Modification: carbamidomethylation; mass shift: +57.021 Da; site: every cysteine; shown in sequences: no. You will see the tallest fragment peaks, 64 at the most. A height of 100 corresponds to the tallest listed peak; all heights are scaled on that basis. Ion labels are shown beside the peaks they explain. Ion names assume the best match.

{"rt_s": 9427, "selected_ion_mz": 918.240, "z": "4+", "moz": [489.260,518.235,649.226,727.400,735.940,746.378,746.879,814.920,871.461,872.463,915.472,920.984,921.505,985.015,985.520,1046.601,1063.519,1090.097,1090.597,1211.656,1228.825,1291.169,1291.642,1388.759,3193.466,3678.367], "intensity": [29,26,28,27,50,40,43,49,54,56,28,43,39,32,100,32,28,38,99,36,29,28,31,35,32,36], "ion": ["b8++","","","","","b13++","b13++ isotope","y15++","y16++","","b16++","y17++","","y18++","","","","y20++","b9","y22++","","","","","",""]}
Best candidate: HSFEIIHLLTGENPLQVLVNAIINSGPREDSTR - fairly high
Mods: none
Chemical formula: C161H261N47O51
Calculated mass: 3668.9275 Da
Explained intensity: 46%
Backbone bonds with an ion: 8 of 32
Protein: Small ribosomal subunit protein uS7 domain-containing protein (NEMVEDRAFT_v1g160743, A7RMZ3)
Location: 100-132
Organism: Nematostella vectensis

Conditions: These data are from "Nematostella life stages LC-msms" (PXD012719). The sample was obtained from Nematostella vectensis. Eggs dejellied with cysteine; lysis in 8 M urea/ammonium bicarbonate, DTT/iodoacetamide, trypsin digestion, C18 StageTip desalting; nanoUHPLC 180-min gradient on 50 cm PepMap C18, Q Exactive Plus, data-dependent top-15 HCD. The digesting enzyme was trypsin. Peptide fragmentation: HCD.